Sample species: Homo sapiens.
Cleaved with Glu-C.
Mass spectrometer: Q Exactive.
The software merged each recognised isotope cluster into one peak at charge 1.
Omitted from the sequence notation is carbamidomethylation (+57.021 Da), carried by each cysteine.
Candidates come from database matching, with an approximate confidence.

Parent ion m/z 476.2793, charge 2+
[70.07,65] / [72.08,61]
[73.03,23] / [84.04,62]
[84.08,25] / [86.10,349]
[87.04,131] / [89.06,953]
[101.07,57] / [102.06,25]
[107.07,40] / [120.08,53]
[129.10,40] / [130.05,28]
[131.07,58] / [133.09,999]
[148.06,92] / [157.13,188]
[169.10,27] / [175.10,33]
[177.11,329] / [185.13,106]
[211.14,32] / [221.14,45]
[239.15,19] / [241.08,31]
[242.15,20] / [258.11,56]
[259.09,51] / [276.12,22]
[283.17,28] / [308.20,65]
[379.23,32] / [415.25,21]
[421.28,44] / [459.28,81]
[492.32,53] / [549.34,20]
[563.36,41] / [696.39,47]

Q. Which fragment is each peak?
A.
148.06  y1
276.12  y2
696.39  y6
185.13  b2
563.36  b6
130.05  y1-H2O
258.11  y2-H2O
259.09  y2-NH3
157.13  a2
308.20  internal-PPL
379.23  internal-IAPP
421.28  internal-PPLL
549.34  internal-PPLLQ
70.07  immonium P
84.04  immonium E-H2O
86.10  immonium L/I
101.07  immonium Q
102.06  immonium E

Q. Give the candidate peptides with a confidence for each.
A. AIAPPLLQE - 0.99